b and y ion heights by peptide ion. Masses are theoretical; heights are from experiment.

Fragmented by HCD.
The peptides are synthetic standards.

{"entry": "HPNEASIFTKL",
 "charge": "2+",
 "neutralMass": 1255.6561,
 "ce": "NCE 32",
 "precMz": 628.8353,
 "mz_values": [132.102, 235.119, 260.197, 318.640, 349.162, 361.245, 375.182, 448.717, 478.204, 508.313, 549.242, 560.306, 563.288, 621.397, 636.274, 708.429, 749.358, 779.466, 896.426, 908.509, 997.474, 1022.552, 1119.604],
 "intensity_values": [30, 999, 809, 10, 20, 330, 20, 20, 50, 220, 90, 350, 200, 50, 260, 80, 509, 70, 519, 90, 310, 220, 310],
 "annotation": ["y1", "b2", "y2", "b6^2", "b3", "y3", "b7^2", "b8^2", "b4", "y4", "b5", "y10^2", "b10^2", "y5", "b6", "y6", "b7", "y7", "b8", "y8", "b9", "y9", "y10"]}

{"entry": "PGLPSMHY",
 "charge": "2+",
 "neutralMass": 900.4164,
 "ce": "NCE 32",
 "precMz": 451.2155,
 "mz_values": [155.081, 182.081, 268.166, 269.110, 317.636, 319.140, 360.679, 450.181, 452.250, 537.213, 583.291, 634.265, 747.349, 804.371],
 "intensity_values": [999, 120, 200, 80, 50, 549, 20, 110, 30, 90, 50, 679, 60, 180],
 "annotation": ["b2", "y1", "b3", "y4^2", "y5^2", "y2", "b7^2", "y3", "b5", "y4", "b6", "y5", "y6", "y7"]}

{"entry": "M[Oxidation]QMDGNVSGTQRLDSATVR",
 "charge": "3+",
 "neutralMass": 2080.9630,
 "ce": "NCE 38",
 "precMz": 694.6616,
 "mz_values": [175.119, 276.101, 407.142, 533.304, 602.326, 645.842, 648.331, 695.376, 752.397, 780.908, 838.422, 903.942, 967.971],
 "intensity_values": [519, 350, 40, 539, 200, 490, 100, 609, 140, 999, 749, 629, 110],
 "annotation": ["y1", "b2", "b3", "y5", "y11^2", "y12^2", "y6", "y13^2", "y14^2", "y15^2", "y16^2", "y17^2", "y18^2"]}

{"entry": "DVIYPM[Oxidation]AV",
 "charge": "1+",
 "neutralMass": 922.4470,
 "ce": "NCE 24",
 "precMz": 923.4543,
 "mz_values": [328.187, 433.212, 491.250, 596.275, 709.359, 735.338, 806.375],
 "intensity_values": [70, 999, 20, 220, 40, 20, 50],
 "annotation": ["b3", "y4", "b4", "y5", "y6", "b6", "b7"]}

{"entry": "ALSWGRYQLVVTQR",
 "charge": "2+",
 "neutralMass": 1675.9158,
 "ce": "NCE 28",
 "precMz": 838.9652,
 "mz_values": [175.119, 185.128, 272.160, 303.178, 404.225, 503.294, 538.288, 587.822, 602.362, 610.349, 671.362, 703.389, 715.446, 746.905, 803.447, 843.505, 1006.568, 1174.637, 1273.705, 1374.753, 1502.811],
 "intensity_values": [999, 140, 100, 130, 350, 310, 110, 130, 200, 80, 230, 130, 220, 90, 120, 290, 450, 320, 480, 210, 460],
 "annotation": ["y1", "b2", "b3", "y2", "y3", "y4", "b9^2", "b10^2", "y5", "y10^2", "b6", "y11^2", "y6", "y12^2", "y13^2", "y7", "y8", "b10", "b11", "b12", "b13"]}

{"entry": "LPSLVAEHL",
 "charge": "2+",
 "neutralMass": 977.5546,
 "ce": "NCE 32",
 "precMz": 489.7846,
 "mz_values": [132.102, 211.144, 269.161, 298.176, 398.203, 411.260, 424.237, 433.243, 469.241, 568.309, 681.393, 710.408, 768.425, 847.467, 865.478],
 "intensity_values": [30, 160, 500, 190, 120, 20, 90, 999, 320, 370, 300, 20, 749, 40, 260],
 "annotation": ["y1", "b2", "y2", "b3", "y3", "b4", "b8^2", "y8^2", "y4", "y5", "y6", "b7", "y7", "b8", "y8"]}

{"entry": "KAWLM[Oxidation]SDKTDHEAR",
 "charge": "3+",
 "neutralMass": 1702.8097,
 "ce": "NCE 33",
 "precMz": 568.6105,
 "mz_values": [175.119, 200.139, 246.156, 256.632, 314.146, 364.670, 375.199, 386.219, 428.717, 486.231, 499.303, 512.258, 529.747, 539.273, 596.787, 603.264, 627.284, 646.338, 659.806, 665.316, 728.332, 729.838, 752.846, 788.365, 848.397, 856.427, 971.454, 976.492, 1058.486, 1205.521],
 "intensity_values": [625, 300, 800, 400, 100, 200, 250, 175, 400, 100, 125, 999, 250, 50, 75, 625, 425, 50, 575, 50, 600, 50, 700, 825, 150, 225, 100, 50, 225, 75],
 "annotation": ["y1", "b2", "y2", "y4^2", "y5^2", "y6^2", "y3", "b3", "y7^2", "y8^2", "b4", "y4", "y9^2", "b9^2", "b10^2", "y10^2", "y5", "b5", "y11^2", "b11^2", "y6", "b12^2", "y12^2", "y13^2", "b7", "y7", "y8", "b8", "y9", "y10"]}

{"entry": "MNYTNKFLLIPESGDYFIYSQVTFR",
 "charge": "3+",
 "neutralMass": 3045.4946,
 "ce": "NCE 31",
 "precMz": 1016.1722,
 "mz_values": [175.119, 246.091, 322.187, 409.154, 423.235, 510.202, 522.303, 624.245, 650.362, 737.394, 752.340, 899.408, 900.457, 904.928, 1012.492, 1013.541, 1125.576, 1160.610, 1238.660, 1323.673, 1438.700, 1495.722, 1582.754, 1711.796, 1808.849],
 "intensity_values": [150, 150, 120, 40, 210, 20, 120, 40, 120, 470, 80, 120, 999, 200, 220, 669, 390, 460, 310, 210, 70, 100, 170, 60, 240],
 "annotation": ["y1", "b2", "y2", "b3", "y3", "b4", "y4", "b5", "y5", "y6", "b6", "b7", "y7", "y15^2", "b8", "y8", "b9", "y9", "b10", "y10", "y11", "y12", "y13", "y14", "y15"]}

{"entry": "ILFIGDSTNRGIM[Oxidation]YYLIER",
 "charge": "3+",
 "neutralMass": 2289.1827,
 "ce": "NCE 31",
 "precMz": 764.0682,
 "mz_values": [175.119, 227.175, 304.162, 374.244, 417.246, 487.328, 530.330, 693.393, 722.374, 772.898, 816.414, 856.456, 873.928, 902.438, 958.980, 1003.492, 1032.515, 1058.543, 1089.057, 1173.597, 1174.621],
 "intensity_values": [110, 729, 20, 320, 20, 20, 20, 30, 20, 40, 280, 40, 130, 999, 420, 20, 549, 10, 60, 10, 10],
 "annotation": ["y1", "b2", "y2", "b3", "y3", "b4", "y4", "y5", "y11^2", "y12^2", "y13^2", "y6", "y14^2", "y15^2", "y16^2", "y7", "y17^2", "b18^2", "y18^2", "y9", "b11"]}

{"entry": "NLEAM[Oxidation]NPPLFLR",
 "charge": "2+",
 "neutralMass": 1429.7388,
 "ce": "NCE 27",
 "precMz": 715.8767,
 "mz_values": [175.119, 228.134, 288.203, 357.177, 371.734, 428.214, 435.271, 502.273, 537.792, 548.355, 575.249, 602.313, 645.408, 658.855, 689.292, 742.461, 786.345, 856.504, 996.482, 1003.539, 1074.576, 1203.619],
 "intensity_values": [70, 400, 100, 270, 60, 120, 200, 40, 20, 20, 90, 30, 170, 20, 90, 999, 10, 350, 10, 190, 290, 170],
 "annotation": ["y1", "b2", "y2", "b3", "y6^2", "b4", "y3", "y8^2", "y9^2", "y4", "b5", "y10^2", "y5", "y11^2", "b6", "y6", "b7", "y7", "b9", "y8", "y9", "y10"]}

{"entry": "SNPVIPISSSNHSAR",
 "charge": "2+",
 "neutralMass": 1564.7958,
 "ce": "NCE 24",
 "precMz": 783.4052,
 "mz_values": [202.082, 299.135, 398.203, 511.287, 528.265, 584.807, 682.868, 758.354, 845.386, 958.470, 1055.523, 1168.607, 1267.675, 1364.728],
 "intensity_values": [30, 50, 370, 240, 80, 60, 280, 20, 40, 10, 999, 100, 10, 10],
 "annotation": ["b2", "b3", "b4", "b5", "y10^2", "y11^2", "y13^2", "y7", "y8", "y9", "y10", "y11", "y12", "y13"]}

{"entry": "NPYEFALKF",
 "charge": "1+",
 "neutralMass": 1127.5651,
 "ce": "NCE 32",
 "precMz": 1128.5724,
 "mz_values": [212.103, 294.181, 375.166, 504.209, 625.371, 651.277, 722.314, 835.398, 1014.529],
 "intensity_values": [170, 210, 470, 739, 210, 400, 999, 240, 90],
 "annotation": ["b2", "y2", "b3", "b4", "y5", "b5", "b6", "b7", "y8"]}